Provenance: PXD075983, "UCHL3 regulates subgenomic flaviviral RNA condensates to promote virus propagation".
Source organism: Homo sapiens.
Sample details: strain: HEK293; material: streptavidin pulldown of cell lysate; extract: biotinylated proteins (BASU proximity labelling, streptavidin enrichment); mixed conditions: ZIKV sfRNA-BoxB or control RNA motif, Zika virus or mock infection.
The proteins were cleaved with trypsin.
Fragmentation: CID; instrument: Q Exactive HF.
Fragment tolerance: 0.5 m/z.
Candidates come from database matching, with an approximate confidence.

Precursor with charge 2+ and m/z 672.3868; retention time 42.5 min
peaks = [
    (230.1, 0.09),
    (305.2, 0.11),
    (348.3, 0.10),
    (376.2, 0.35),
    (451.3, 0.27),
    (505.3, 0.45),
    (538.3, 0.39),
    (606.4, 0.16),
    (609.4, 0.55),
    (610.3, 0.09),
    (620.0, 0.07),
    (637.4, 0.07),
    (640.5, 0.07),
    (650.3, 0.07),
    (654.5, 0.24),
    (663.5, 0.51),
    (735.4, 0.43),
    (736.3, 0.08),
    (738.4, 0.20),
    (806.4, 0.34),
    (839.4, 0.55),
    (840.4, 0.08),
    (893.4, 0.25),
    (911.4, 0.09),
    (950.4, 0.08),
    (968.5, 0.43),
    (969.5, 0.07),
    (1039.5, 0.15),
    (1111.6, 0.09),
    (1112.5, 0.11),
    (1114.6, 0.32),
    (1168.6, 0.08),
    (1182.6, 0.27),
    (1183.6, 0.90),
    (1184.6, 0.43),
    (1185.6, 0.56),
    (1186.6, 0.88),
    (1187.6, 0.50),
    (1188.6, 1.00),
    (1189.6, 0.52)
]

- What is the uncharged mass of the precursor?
  M = (m/z − 1.00728) × 2 = 1342.759 Da.

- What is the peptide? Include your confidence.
  [TMTpro]-AETEASK[TMTpro]
Conf.: secure

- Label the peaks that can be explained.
  348.3 a(1); 376.2 b(1); 451.3 y(1); 505.3 b(2); 538.3 y(2); 606.4 b(3); 609.4 y(3); 610.3 y(3) 13C; 663.5 parent-18^2; 735.4 b(4); 736.3 b(4) 13C; 738.4 y(4); 806.4 b(5); 839.4 y(5); 840.4 y(5) 13C; 893.4 b(6); 950.4 y(6)-18; 968.5 y(6); 969.5 y(6) 13C